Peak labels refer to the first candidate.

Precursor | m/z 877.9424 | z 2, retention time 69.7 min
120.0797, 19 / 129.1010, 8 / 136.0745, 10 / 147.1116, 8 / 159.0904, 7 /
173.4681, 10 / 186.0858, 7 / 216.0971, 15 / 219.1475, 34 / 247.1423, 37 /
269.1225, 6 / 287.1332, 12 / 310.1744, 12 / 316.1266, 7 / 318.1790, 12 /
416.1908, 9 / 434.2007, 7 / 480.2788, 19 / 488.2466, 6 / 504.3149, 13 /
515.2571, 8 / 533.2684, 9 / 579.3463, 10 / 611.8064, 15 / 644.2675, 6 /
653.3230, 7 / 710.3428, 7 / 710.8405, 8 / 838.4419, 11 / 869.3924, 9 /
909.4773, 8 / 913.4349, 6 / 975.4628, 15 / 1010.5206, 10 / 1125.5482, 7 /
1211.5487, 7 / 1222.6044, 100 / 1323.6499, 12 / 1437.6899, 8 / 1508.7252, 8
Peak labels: 147.1116 (y1 +K) | 310.1744 (y2 +Y) | 480.2788 (y4 +GL) | 579.3463 (y5 +V) | 838.4419 (y7 +C(cam)V) | 909.4773 (y8 +A) | 1010.5206 (y9 +T) | 1125.5482 (y10 +D) | 1222.6044 (y11 +P) | 611.8064 (y11^2) | 1323.6499 (y12 +T) | 1437.6899 (y13 +N) | 1508.7252 (y14 +A) | 247.1423 (b2 +VF) | 318.1790 (b3 +A) | 533.2684 (b5 +NT) | 129.1010 (y1-18) | 653.3230 (y12-18^2) | 710.3428 (y13-18^2) | 710.8405 (y13-17^2) | 515.2571 (b5-18) | 219.1475 (a2) | 186.0858 (int. AN) | 216.0971 (int. NT) | 269.1225 (int. ANT-18) | 287.1332 (int. ANT) | 416.1908 (int. C(cam)VVG) | 434.2007 (int. FANT) | 644.2675 (int. PDTAC(cam)V) | 120.0797 (imm. F) | 136.0745 (imm. Y)
Top candidate: VFANTPDTAC(cam)VVGLYK (almost certain)
PTMs: carbamidomethylation on C10
Formula: C79H123N19O24S
Cleavages seen: 12 of 15
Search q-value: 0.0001
Precursor neutral mass: 1753.870 Da

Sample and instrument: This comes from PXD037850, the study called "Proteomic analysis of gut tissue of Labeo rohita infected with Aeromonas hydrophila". Sample organism: Labeo rohita. Conditions of this sample: material: intestine tissue; treatment: vehicle (PBS injection); time: 48 hours post infection. Digestion of the proteins employed trypsin. The mass spectrometer used was Orbitrap Fusion, with HCD as the fragmentation method.